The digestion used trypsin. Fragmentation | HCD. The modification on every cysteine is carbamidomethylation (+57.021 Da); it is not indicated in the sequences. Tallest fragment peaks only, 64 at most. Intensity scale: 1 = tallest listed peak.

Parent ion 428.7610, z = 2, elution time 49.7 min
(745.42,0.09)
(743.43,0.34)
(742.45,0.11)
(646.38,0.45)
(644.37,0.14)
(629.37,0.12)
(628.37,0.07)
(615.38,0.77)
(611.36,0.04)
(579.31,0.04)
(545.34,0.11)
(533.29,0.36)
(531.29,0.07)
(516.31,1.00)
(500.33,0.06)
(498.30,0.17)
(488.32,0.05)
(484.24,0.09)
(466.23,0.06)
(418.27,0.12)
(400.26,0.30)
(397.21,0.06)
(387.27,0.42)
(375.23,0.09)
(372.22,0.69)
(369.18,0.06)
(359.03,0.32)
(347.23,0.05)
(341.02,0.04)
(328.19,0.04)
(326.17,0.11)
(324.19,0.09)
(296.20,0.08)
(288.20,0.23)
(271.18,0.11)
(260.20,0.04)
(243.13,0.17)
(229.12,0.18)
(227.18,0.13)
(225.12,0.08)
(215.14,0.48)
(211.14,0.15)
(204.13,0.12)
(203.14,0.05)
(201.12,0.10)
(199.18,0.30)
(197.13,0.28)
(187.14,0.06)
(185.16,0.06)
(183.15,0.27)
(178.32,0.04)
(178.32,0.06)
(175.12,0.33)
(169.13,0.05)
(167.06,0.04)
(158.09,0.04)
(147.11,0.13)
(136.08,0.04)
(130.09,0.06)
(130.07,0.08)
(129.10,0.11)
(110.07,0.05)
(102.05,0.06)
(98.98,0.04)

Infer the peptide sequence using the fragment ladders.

The uncharged mass of the precursor at m/z 428.7610 (2+) is 855.507 Da.

y series (read from the C-terminus; start 19.018, water plus a proton):
y1 147.11: +128.09 = K
y2 260.20: +113.09 = L/I
y3 347.23: +87.03 = S
y4 418.27: +71.04 = A
y5 533.29: +115.02 = D
y6 646.38: +113.09 = L/I
y7 743.43: +97.05 = P
How far from the last y ion to MH+? 113.08 = L/I

Peptide matched to the spectrum: LPLDASIK, computed mass 855.507 Da. The ladders do not distinguish L from I.

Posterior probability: 99%
Fragment ions:
129.10,y_1-H2O
130.09,y_1-NH3
147.11,y_1
183.15,a_2
201.12,y_4-NH3++
211.14,b_2
260.20,y_2
326.17,internal-PLD
347.23,y_3
372.22,y_7++
397.21,internal-PLDA
400.26,y_4-H2O
418.27,y_4
484.24,internal-PLDAS
533.29,y_5
579.31,b_6-H2O
628.37,y_6-H2O
646.38,y_6
743.43,y_7